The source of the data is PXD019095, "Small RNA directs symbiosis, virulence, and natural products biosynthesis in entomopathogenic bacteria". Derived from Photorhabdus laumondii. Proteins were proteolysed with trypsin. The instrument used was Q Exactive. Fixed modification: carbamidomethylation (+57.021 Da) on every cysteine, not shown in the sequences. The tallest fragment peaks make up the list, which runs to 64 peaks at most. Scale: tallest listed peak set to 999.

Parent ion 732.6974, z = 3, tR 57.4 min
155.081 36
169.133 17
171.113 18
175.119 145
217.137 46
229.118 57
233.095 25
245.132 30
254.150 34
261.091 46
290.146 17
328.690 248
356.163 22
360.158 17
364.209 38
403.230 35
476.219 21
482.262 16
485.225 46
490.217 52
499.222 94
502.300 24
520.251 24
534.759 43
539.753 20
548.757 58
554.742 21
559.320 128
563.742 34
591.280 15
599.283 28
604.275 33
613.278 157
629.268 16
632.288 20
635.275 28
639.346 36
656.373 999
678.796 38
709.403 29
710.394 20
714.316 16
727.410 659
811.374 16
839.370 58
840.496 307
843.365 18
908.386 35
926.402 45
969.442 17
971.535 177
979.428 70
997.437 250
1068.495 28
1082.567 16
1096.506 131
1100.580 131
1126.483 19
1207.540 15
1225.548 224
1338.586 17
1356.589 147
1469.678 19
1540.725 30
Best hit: GPVEHDGFSAVEMIAPGVIDR, 99%
Elemental formula: C96H150N26O31S
Mass error: +1.0 ppm
Intensity explained: 93%
Organism: Photorhabdus laumondii
Observed mass: 2195.070 Da
Residues the ladder does not order: G1-P2, E4-H5, G7-F8
Peak assignments: y1 (175.119), y2 (290.146), y3 (403.230), y4 (502.300), y5 (559.320), y6 (656.373), y6++ (328.690), y7 (727.410), y7++ (364.209), y8 (840.496), y9 (971.535), y10 (1100.580), b2 (155.081), b3 (254.150), b5 (520.251), b6 (635.275), b8 (839.370), b9 (926.402), b10 (997.437), b10++ (499.222), b11 (1096.506), b11++ (548.757), b12 (1225.548), b12++ (613.278), b13 (1356.589), b13++ (678.796), b14 (1469.678), y6-NH3 (639.346), y7-H2O (709.403), y10-H2O (1082.567), b9-H2O (908.386), b10-H2O (979.428), b10-H2O++ (490.217), b11-H2O++ (539.753), b12-H2O (1207.540), b12-H2O++ (604.275), b13-H2O (1338.586), a8 (811.374), a10 (969.442), int. AV (171.113), int. MI-CO (217.137), int. VE (229.118), int. EM-CO (233.095), int. MI (245.132), int. EM (261.091), int. VEM (360.158), int. PGVID (482.262), y7-H2O M+1 (710.394)